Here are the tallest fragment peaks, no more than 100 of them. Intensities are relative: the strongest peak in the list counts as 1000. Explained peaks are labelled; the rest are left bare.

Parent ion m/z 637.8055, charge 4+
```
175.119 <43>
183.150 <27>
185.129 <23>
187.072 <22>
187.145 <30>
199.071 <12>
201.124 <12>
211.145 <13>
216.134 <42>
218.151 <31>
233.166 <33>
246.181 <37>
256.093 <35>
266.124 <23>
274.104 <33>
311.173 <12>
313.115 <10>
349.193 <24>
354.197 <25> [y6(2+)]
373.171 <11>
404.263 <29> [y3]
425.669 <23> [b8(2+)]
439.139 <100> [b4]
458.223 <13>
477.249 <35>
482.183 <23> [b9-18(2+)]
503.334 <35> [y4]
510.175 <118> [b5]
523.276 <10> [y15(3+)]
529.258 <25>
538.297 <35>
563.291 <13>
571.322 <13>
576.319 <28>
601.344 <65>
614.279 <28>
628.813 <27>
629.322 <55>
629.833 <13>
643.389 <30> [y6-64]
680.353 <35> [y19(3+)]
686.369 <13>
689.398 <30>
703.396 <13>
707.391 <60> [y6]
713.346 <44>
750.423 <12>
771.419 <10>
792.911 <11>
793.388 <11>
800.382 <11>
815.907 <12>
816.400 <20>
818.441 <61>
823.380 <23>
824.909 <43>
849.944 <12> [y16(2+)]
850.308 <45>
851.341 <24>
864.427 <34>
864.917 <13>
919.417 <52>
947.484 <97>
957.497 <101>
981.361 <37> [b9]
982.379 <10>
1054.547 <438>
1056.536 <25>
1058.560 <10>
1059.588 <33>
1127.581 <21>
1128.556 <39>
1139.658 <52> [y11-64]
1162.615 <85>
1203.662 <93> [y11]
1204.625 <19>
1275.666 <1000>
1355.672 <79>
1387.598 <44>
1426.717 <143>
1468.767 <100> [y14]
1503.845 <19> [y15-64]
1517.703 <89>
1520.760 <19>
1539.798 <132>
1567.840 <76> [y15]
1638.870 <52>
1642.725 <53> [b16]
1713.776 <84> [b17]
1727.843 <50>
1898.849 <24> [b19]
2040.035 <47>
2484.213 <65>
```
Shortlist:
1) C(pyrocam)GTHAPGWMVGAHPTVAQGM(ox)VTRK | 70%

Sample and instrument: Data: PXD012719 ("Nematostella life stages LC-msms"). Biological source: Nematostella vectensis. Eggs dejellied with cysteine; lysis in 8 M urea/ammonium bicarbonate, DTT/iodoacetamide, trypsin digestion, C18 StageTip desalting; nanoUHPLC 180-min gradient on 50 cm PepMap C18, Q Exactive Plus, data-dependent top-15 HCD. The digest was prepared with trypsin. Fragment m/z values are singly charged equivalents where a charge could be assigned, and as recorded otherwise.